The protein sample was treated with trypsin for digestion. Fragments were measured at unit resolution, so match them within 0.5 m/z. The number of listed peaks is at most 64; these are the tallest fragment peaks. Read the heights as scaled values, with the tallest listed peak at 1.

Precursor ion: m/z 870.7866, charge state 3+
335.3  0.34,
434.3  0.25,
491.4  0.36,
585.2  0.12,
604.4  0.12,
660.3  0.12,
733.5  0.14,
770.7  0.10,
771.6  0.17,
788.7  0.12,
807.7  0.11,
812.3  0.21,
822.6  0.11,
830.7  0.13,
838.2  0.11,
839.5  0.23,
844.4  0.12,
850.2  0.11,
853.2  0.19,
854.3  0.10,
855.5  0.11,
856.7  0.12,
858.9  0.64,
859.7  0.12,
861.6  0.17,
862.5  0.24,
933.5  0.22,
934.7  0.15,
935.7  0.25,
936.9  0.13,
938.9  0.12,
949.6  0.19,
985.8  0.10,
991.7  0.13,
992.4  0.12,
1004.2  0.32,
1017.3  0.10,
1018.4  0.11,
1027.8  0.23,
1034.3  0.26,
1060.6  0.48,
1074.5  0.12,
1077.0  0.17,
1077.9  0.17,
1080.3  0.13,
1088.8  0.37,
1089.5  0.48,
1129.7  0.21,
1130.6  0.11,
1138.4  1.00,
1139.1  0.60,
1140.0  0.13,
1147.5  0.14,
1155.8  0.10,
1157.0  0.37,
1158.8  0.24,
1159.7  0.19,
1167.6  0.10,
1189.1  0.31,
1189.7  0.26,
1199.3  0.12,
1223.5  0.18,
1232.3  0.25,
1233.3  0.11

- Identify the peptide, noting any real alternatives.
  WFNIVSWTLNAMITAEELGVTSK, probability 90%

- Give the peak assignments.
  y3 (335.3); y4 (434.3); y5 (491.4); y6 (604.4); y7 (733.5); y8 (862.5); b5 (660.3); b17++ (1004.2); b18++ (1060.6); b19++ (1089.5); b21++ (1189.1); y16++ or b14++ (839.5); y9 or b7 (933.5); y21++ or b20++ (1139.1); y11 or b9 (1147.5)

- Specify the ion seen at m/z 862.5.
  The ion observed at m/z 862.5 is y8. It represents the last 8 residues (EELGVTSK), charge 1+.

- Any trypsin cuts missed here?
  Count: 0.

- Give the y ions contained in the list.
  y3, y4, y5, y6, y7 and y8.

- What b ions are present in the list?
  b5, b17, b18, b19 and b21.